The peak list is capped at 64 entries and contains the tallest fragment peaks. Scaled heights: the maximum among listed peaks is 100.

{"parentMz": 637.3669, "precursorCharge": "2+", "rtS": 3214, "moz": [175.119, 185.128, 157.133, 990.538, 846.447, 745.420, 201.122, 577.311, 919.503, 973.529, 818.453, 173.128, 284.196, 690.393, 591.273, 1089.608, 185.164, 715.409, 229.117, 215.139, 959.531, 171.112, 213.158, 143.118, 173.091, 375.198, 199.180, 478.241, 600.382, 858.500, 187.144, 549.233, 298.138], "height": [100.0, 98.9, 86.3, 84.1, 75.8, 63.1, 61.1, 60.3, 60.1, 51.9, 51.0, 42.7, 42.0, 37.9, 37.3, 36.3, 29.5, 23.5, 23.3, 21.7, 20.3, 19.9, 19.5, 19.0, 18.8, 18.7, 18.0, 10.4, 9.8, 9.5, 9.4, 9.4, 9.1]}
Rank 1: AIVATQIVTAMR
ID confidence: 50%
Close rivals: AIVATQLVTAMR (confidence 50%)
The sequence fits with Ile and with Leu.
Observed mass: 1272.719 Da
Identified fragments for the first candidate: int. VA-CO 143.118, a2 157.133, int. VA 171.112, int. AT 173.091, int. VT-CO 173.128, y1 175.119, b2 185.128, int. IV-CO 185.164, int. VT 201.122, int. IV 213.158, b3 284.196, y4 478.241, y5 577.311, y6 690.393, y7 818.453, y8 919.503, y9 990.538, y10 1089.608

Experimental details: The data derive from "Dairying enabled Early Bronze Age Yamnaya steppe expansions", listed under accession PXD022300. The sample was digested using trypsin. What were the spectra measured on? Q Exactive HF.